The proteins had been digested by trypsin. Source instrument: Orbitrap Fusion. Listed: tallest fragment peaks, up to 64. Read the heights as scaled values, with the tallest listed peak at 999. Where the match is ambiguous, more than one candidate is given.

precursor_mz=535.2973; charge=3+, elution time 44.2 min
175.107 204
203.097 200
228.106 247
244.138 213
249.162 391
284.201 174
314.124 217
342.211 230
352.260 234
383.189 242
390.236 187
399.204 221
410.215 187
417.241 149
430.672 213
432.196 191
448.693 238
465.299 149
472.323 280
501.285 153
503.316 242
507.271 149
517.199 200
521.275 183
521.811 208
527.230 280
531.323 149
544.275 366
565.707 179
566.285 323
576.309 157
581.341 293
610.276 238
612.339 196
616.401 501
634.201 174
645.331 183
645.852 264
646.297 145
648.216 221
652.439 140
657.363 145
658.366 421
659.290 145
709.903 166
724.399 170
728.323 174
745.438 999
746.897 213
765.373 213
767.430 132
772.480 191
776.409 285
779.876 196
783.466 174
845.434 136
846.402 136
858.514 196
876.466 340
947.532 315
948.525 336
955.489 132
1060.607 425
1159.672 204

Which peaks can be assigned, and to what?
390.236 [y3 +DKK], 503.316 [y4 +L], 616.401 [y5 +L], 745.438 [y6 +E], 947.532 [y8 +AM], 1060.607 [y9 +L], 1159.672 [y10 +V], 645.852 [y11^2+ +M], 544.275 [b5], 657.363 [b6 +L], 521.811 [y9-18^2+]

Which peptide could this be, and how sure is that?
IEAMVLAMELLDKK (confidence 0.99)

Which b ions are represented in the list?
b5 and b6.

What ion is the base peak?
m/z 745.438 is due to y6, that is, the last 6 residues (ELLDKK), charge 1+.

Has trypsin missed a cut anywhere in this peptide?
Count: 1. Location: after K13.